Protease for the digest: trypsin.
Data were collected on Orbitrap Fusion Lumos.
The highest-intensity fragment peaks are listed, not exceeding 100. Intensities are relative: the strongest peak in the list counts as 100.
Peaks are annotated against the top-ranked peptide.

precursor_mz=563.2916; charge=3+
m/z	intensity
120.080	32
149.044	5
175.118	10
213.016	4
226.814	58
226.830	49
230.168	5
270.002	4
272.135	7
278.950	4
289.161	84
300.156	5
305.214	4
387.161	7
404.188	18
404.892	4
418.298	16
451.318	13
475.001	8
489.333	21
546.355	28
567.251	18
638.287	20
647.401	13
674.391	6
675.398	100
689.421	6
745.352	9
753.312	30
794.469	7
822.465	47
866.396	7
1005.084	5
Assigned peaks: immonium F 120.080; y1 175.118; y2-NH3 272.135; y2 289.161; int. LDA 300.156; cleaved tag 305.214; y3-NH3 387.161; y3 404.188; b1 418.298; b2 489.333; b3 546.355; y4 567.251; y5 638.287; a4 647.401; b4 675.398; y6 753.312; a5 794.469; b5 822.465; y7 866.396
Proposed sequence: [TMTpro]-LAGEFLDAYN[Deamidated]NR [0.99]
Mods: a TMTpro tag on the N-terminus and deamidation on N10 | Elemental formula: C69[13C]7H115N17[15N]2O24 | Mass error: -0.5 ppm | Share of listed intensity explained: 72% | Bonds covered: 11 of 11 | Taxon: Bdellovibrio bacteriovorus | Order not shown by the fragments: none